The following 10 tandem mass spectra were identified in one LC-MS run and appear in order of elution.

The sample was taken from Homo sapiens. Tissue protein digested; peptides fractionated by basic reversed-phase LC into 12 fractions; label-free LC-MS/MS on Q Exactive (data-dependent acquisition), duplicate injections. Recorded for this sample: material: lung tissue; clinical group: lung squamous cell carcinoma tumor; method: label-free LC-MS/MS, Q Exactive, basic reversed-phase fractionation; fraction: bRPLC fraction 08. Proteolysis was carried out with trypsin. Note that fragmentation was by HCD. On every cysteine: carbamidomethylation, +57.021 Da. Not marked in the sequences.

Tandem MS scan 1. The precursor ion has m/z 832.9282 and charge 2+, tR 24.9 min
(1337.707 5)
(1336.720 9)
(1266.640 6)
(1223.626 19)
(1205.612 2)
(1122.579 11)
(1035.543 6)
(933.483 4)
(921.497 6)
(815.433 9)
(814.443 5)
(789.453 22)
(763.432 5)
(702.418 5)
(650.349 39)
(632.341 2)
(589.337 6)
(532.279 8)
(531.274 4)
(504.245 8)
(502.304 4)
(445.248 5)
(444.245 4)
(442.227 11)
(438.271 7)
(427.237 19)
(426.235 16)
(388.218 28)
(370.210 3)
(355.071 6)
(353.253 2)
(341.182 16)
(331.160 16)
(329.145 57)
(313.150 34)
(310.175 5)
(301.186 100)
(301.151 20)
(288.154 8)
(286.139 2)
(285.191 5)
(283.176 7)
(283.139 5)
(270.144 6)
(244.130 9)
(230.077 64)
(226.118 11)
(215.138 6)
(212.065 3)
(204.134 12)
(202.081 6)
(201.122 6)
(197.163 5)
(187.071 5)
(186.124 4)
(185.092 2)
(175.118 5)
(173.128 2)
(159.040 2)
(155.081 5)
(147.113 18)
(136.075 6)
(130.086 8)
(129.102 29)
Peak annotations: 147.113 y1 +K, 310.175 y2 +Y, 438.271 y3 +K, 650.349 y5 +PD, 763.432 y6 +L, 921.497 y8 +GT, 1035.543 y9 +N, 1122.579 y10 +S, 1223.626 y11 +T, 1336.720 y12 +I, 159.040 b1 +(+43.01)-D, 230.077 b2 +A, 329.145 b3 +V, 442.227 b4 +I, 129.102 y1-H2O, 130.086 y1-NH3, 632.341 y5-H2O, 1205.612 y11-H2O, 212.065 b2-H2O, 202.081 a2, 301.151 a3, 341.182 internal PDK, 504.245 internal PDKY, 136.075 imm. Y
Candidate: (+43.01)-DAVITSNGTLPDKYK, 99%
Modified residues: carbamylation on the N-terminus | Elemental formula: C72H117N19O26 | Calculated mass: 1663.8417 Da | Share of listed intensity explained: 46% | Cleavages seen: 12 of 14 | Organism: Homo sapiens

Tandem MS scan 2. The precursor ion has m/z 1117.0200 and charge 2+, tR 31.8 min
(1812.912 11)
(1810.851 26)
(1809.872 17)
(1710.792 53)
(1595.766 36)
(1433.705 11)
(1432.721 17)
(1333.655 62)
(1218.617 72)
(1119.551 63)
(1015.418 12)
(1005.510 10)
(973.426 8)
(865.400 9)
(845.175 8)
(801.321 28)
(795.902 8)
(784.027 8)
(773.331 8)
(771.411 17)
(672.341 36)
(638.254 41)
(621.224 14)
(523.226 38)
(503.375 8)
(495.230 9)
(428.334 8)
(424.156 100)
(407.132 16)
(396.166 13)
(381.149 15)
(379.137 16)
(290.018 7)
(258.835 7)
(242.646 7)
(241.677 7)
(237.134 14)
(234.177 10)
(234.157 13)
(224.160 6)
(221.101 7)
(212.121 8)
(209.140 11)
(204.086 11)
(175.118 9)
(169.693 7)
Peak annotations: 175.118 y1 +R, 672.341 y6, 771.411 y7 +V, 1005.510 y9 +AY, 1119.551 y11 +GG, 1218.617 y12 +V, 1333.655 y13 +D, 1432.721 y14 +V, 1595.766 y15 +Y, 1710.792 y16 +D, 1809.872 y17 +V, 424.156 b3 +(+43.01)-NEH, 523.226 b4 +V, 638.254 b5 +D, 801.321 b6 +Y, 1015.418 b8 +VD, 407.132 b3-NH3, 621.224 b5-NH3, 396.166 a3, 495.230 a4, 209.140 internal HV-CO, 237.134 internal HV
Candidate: (+43.01)-NEHVDYVDVGGAYVGPTQNR, 99%
Modified residues: carbamylation on the N-terminus | Elemental formula: C95H141N29O34 | Calculated mass: 2232.0196 Da | Share of listed intensity explained: 74% | Cleavages seen: 11 of 19 | Organism: Homo sapiens

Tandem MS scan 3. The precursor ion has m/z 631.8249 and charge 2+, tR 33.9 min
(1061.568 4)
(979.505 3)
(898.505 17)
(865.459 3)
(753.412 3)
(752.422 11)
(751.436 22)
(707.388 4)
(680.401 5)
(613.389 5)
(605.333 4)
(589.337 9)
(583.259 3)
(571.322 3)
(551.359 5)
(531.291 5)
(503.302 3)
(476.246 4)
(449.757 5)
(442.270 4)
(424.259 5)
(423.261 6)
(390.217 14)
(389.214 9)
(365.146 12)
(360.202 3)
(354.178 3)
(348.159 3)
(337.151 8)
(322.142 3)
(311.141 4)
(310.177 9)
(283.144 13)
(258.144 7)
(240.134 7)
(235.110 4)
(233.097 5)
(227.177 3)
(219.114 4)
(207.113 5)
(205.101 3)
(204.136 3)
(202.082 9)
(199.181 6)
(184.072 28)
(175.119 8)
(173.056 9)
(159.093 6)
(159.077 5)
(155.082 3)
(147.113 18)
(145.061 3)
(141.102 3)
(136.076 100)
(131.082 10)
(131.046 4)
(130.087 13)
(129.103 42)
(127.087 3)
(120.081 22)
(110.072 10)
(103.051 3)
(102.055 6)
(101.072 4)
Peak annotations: 147.113 y1 +K, 310.177 y2 +Y, 423.261 y3 +L, 551.359 y4 +K, 680.401 y5 +E, 751.436 y6 +A, 898.505 y7 +F, 449.757 y7++, 1061.568 y8 +Y, 531.291 y8++, 131.046 b1 +(+43.01)-S, 202.082 b2 +A, 365.146 b3 +Y, 129.103 y1-H2O, 130.087 y1-NH3, 184.072 b2-H2O, 103.051 a1, 337.151 a3, 207.113 internal AY-CO, 219.114 internal FA, 235.110 internal AY, 240.134 internal EK-H2O, 258.144 internal EK, 283.144 internal YF-CO, 311.141 internal YF, 348.159 internal FAE, 442.270 internal AEKL, 102.055 imm. E, 120.081 imm. F, 136.076 imm. Y
Candidate: (+43.01)-SAYFAEKLYK, 99%
Modified residues: carbamylation on the N-terminus | Elemental formula: C60H87N13O17 | Calculated mass: 1261.6343 Da | Share of listed intensity explained: 69% | Cleavages seen: 9 of 9 | Organism: Homo sapiens

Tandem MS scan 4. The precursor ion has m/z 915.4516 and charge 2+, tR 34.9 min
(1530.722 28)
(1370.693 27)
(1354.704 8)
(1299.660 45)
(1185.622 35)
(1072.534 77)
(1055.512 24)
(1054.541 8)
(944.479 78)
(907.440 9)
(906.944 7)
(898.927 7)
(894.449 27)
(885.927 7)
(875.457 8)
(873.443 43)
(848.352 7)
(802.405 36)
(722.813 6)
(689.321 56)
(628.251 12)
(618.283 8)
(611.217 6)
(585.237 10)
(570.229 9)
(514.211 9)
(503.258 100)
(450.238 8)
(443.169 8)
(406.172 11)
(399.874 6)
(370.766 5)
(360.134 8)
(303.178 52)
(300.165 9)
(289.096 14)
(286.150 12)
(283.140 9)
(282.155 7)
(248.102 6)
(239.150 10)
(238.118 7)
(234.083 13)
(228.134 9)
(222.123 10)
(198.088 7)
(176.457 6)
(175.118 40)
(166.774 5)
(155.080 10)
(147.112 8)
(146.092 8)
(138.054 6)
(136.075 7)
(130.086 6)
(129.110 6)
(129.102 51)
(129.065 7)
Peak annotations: 175.118 y1 +R, 303.178 y2 +Q, 503.258 y4 +AE, 618.283 y5 +D, 689.321 y6 +A, 802.405 y7 +I, 873.443 y8 +A, 944.479 y9 +A, 1072.534 y10 +Q, 1185.622 y11 +L, 1299.660 y12 +N, 1370.693 y13 +A, 1530.722 y14 +C, 300.165 b2 +(+43.01)-KQ, 286.150 y2-NH3, 1055.512 y10-NH3, 282.155 b2-H2O, 283.140 b2-NH3, 443.169 b3-NH3, 514.211 b4-NH3, 628.251 b5-NH3, 906.944 p-NH3++, 228.134 internal NL, 289.096 internal QC, 360.134 internal QCA, 907.440 p-NH3++ iso1
Candidate: (+43.01)-KQCANLQAAIADAEQR, 99%
Modified residues: carbamylation on the N-terminus | Elemental formula: C73H124N26O27S | Calculated mass: 1828.8850 Da | Share of listed intensity explained: 71% | Cleavages seen: 13 of 15

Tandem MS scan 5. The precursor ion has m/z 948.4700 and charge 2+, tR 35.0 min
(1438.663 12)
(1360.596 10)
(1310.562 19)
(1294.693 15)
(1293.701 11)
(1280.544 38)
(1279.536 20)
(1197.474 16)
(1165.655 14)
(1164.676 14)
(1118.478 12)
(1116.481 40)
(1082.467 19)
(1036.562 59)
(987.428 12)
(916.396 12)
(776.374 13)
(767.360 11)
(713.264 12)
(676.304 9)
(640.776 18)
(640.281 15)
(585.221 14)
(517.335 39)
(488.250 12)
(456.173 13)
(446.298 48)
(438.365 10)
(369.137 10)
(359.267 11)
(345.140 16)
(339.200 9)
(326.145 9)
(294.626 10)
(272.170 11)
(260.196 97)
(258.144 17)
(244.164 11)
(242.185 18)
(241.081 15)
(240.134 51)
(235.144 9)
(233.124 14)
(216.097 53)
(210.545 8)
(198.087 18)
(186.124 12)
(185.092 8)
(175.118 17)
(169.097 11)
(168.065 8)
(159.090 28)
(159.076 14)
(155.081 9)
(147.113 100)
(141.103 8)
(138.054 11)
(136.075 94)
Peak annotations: 147.113 y1 +K, 260.196 y2 +L, 359.267 y3 +V, 446.298 y4 +S, 517.335 y5 +A, 1036.562 y10, 1164.676 y11 +K, 1293.701 y12 +E, 216.097 b3 +GAS, 916.396 b9, 987.428 b10 +A, 1116.481 b11 +E, 1279.536 b12 +Y, 640.281 b12++, 242.185 y2-H2O, 198.087 b3-H2O, 326.145 b4-H2O, 456.173 b5-NH3, 585.221 b6-NH3, 713.264 b7-H2O, 1360.596 b13-H2O, 159.076 internal AS, 186.124 internal KG, 240.134 internal EK-H2O, 258.144 internal EK, 345.140 internal SQE, 136.075 imm. Y, 1280.544 b12 iso1, 1294.693 y12 iso1
Candidate: GASQEEEKGAEYVASVLK with an M+1 precursor, 90%
Modified residues: none | Elemental formula: C81H131N21O31 | Calculated mass: 1893.9320 Da | Share of listed intensity explained: 71% | Cleavages seen: 13 of 17 | Organism: Homo sapiens

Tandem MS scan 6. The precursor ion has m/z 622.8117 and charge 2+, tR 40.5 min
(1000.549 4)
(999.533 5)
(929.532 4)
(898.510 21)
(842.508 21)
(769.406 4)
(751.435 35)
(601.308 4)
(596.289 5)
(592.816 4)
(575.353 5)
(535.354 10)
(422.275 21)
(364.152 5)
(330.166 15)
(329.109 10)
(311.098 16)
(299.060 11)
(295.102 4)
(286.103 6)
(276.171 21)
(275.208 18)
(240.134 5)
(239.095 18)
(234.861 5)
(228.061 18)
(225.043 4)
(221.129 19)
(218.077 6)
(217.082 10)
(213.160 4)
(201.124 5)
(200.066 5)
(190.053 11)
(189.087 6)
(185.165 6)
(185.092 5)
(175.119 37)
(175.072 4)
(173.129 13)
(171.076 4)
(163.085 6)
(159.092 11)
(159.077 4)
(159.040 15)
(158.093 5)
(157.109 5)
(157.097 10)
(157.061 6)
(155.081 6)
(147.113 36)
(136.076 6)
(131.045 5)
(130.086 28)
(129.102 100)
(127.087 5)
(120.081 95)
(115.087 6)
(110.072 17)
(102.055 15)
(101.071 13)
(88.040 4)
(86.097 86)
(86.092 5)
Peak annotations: 147.113 y1 +K, 275.208 y2 +K, 422.275 y3 +F, 535.354 y4 +I, 751.435 y6 +SE, 898.510 y7 +F, 159.040 b1 +(+43.01)-N(+0.98), 129.102 y1-H2O, 130.086 y1-NH3, 228.061 b2-H2O, 329.109 b3-H2O, 131.045 a1, 218.077 a2, 171.076 internal ST-H2O, 189.087 internal ST, 217.082 internal SE, 276.171 internal FK, 330.166 internal SEI, 364.152 internal FSE, 86.097 imm. L/I, 102.055 imm. E, 120.081 imm. F
Candidate: (+43.01)-N(+0.98)STFSEIFKK, 99%
Modified residues: carbamylation on the N-terminus and deamidation on N1 | Elemental formula: C56H85N13O19 | Calculated mass: 1243.6085 Da | Share of listed intensity explained: 63% | Cleavages seen: 7 of 9 | Organism: Homo sapiens

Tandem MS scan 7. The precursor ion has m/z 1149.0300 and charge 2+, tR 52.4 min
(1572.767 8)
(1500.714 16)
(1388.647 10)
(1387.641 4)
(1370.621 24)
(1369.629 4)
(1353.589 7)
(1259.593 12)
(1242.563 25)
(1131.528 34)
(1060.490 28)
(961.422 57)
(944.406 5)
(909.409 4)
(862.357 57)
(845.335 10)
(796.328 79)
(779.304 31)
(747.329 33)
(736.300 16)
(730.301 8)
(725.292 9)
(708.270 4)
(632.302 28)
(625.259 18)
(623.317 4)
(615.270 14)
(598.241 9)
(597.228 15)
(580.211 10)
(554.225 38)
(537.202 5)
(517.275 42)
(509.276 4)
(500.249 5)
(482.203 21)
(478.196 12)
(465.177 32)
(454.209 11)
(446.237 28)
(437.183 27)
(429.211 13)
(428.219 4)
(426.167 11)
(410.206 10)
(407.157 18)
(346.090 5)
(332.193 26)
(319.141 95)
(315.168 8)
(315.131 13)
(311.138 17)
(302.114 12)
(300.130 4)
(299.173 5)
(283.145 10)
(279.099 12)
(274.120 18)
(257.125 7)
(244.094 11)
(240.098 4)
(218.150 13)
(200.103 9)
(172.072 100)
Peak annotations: 218.150 y2 +AK, 332.193 y3 +N, 446.237 y4 +N, 517.275 y5 +A, 632.302 y6 +D, 747.329 y7 +D, 862.357 y8 +D, 961.422 y9 +V, 1060.490 y10 +V, 1131.528 y11 +A, 1259.593 y12 +Q, 1387.641 y13 +Q, 1500.714 y14 +L, 172.072 b1 +(+43.01)-Q, 319.141 b2 +F, 482.203 b3 +Y, 597.228 b4 +D, 725.292 b5 +Q, 796.328 b6 +A, 909.409 b7 +L, 315.168 y3-NH3, 429.211 y4-NH3, 500.249 y5-NH3, 615.270 y6-NH3, 730.301 y7-NH3, 845.335 y8-NH3, 944.406 y9-NH3, 1242.563 y12-NH3, 1369.629 y13-H2O, 1370.621 y13-NH3, 302.114 b2-NH3, 465.177 b3-NH3, 580.211 b4-NH3, 708.270 b5-NH3, 779.304 b6-NH3, 454.209 a3, 200.103 internal QA, 244.094 internal DQ, 257.125 internal QQ, 279.099 internal YD, 283.145 internal FY-CO, 299.173 internal QAV, 300.130 internal ANN, 311.138 internal FY, 315.131 internal DQA, 346.090 internal DDD, 407.157 internal YDQ, 426.167 internal FYD, 478.196 internal YDQA, 554.225 internal FYDQ, 1388.647 y13 iso1
Candidate: (+43.01)-QFYDQALQQAVVDDDANNAK with an M+1 precursor, 90%
Modified residues: carbamylation on the N-terminus | Elemental formula: C97H146N28O37 | Calculated mass: 2295.0404 Da | Share of listed intensity explained: 89% | Cleavages seen: 18 of 19 | Organism: Homo sapiens

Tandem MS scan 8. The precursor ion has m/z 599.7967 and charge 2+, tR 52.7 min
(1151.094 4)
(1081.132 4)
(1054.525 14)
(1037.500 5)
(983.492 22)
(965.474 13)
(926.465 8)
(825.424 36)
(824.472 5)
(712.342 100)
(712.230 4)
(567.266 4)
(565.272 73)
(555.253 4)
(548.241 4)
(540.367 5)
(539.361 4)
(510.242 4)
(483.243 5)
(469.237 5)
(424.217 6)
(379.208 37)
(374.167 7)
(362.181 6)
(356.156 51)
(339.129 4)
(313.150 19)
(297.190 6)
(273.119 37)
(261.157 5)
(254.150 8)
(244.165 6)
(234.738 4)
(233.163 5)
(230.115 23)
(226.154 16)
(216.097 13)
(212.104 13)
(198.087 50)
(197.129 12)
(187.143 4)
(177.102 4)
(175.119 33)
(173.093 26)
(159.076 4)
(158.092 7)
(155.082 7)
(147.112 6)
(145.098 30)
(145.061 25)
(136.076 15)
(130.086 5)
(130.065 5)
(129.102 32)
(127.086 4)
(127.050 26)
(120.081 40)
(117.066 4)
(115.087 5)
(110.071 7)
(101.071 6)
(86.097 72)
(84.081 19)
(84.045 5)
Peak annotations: 175.119 y1 +R, 379.208 y3 +GF, 565.272 y5 +GE, 712.342 y6 +F, 825.424 y7 +L, 926.465 y8 +T, 983.492 y9 +G, 1054.525 y10 +A, 145.061 b1 +(+43.01)-T, 216.097 b2 +A, 273.119 b3 +G, 374.167 b4 +T, 158.092 y1-NH3, 362.181 y3-NH3, 548.241 y5-NH3, 965.474 y9-H2O, 483.243 y9-H2O++, 1037.500 y10-NH3, 198.087 b2-H2O, 356.156 b4-H2O, 469.237 b5-H2O, 117.066 a1, 159.076 internal GT, 212.104 internal AGT-H2O, 230.115 internal AGT, 233.163 internal LF-CO, 261.157 internal LF, 84.045 imm. E-H2O, 86.097 imm. L/I, 120.081 imm. F
Candidate: (+43.01)-TAGTLFGEGFR, 99%
Modified residues: carbamylation on the N-terminus | Elemental formula: C53H79N15O17 | Calculated mass: 1197.5778 Da | Share of listed intensity explained: 69% | Cleavages seen: 8 of 10

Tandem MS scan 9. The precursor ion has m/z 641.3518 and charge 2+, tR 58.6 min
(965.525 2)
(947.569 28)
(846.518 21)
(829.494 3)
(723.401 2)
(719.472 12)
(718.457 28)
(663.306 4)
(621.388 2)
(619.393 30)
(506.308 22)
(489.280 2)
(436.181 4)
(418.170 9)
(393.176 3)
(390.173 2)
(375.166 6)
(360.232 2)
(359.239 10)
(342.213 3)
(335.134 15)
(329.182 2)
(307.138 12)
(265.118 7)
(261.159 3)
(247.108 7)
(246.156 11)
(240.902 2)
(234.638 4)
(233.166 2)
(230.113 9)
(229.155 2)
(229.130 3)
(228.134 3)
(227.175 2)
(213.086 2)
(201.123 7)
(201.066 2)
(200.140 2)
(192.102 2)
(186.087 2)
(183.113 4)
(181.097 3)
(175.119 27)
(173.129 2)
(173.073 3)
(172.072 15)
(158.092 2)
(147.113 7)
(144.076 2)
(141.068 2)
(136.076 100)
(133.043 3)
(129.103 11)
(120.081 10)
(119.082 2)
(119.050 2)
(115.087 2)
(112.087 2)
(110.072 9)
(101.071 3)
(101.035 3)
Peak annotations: 175.119 y1 +R, 246.156 y2 +A, 359.239 y3 +L, 506.308 y4 +F, 619.393 y5 +I, 718.457 y6 +V, 846.518 y7 +Q, 947.569 y8 +T, 101.035 b1 +(+43.01)-G, 172.072 b2 +A, 335.134 b3 +Y, 436.181 b4 +T, 663.306 b6 +QV, 158.092 y1-NH3, 229.130 y2-NH3, 342.213 y3-NH3, 489.280 y4-NH3, 829.494 y7-NH3, 418.170 b4-H2O, 144.076 a2, 307.138 a3, 200.140 internal QV-CO, 228.134 internal QV, 230.113 internal TQ, 233.166 internal IF-CO, 247.108 internal YT-H2O, 261.159 internal IF, 265.118 internal YT, 329.182 internal TQV, 375.166 internal YTQ-H2O, 393.176 internal YTQ, 101.071 imm. Q, 112.087 imm. R-NH3, 120.081 imm. F, 136.076 imm. Y
Candidate: (+43.01)-GAYTQVIFLAR, 99%
Modified residues: carbamylation on the N-terminus | Elemental formula: C59H92N16O16 | Calculated mass: 1280.6877 Da | Share of listed intensity explained: 81% | Cleavages seen: 10 of 10 | Organism: Homo sapiens

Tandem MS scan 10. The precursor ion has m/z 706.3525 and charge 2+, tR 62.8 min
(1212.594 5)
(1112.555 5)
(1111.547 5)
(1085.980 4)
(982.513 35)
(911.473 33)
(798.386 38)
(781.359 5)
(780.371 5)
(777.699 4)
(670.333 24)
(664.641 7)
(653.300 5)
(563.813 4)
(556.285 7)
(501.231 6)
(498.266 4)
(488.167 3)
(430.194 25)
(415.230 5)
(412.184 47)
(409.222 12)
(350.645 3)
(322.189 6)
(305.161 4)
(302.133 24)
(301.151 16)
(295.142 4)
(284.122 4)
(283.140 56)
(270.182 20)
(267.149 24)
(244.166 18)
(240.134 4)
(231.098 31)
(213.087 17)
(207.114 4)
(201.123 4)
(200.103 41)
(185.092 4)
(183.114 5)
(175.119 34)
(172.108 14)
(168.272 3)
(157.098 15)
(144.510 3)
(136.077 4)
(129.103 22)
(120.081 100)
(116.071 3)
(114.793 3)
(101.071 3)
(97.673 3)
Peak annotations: 175.119 y1 +R, 322.189 y2 +F, 409.222 y3 +S, 556.285 y4 +F, 670.333 y5 +N, 798.386 y6 +Q, 911.473 y7 +I, 982.513 y8 +A, 1111.547 y9 +E, 1212.594 y10 +T, 200.103 b2 +(+43.01)-GV, 301.151 b3 +T, 430.194 b4 +E, 501.231 b5 +A, 305.161 y2-NH3, 653.300 y5-NH3, 781.359 y6-NH3, 283.140 b3-H2O, 412.184 b4-H2O, 172.108 a2, 183.114 internal VT-H2O, 201.123 internal VT, 213.087 internal TE-H2O, 231.098 internal TE, 302.133 internal TEA, 101.071 imm. Q, 120.081 imm. F, 1112.555 y9 iso1
Candidate: (+43.01)-GVTEAIQNFSFR, 99%
Modified residues: carbamylation on the N-terminus | Elemental formula: C62H94N18O20 | Calculated mass: 1410.6892 Da | Share of listed intensity explained: 78% | Cleavages seen: 10 of 11 | Organism: Homo sapiens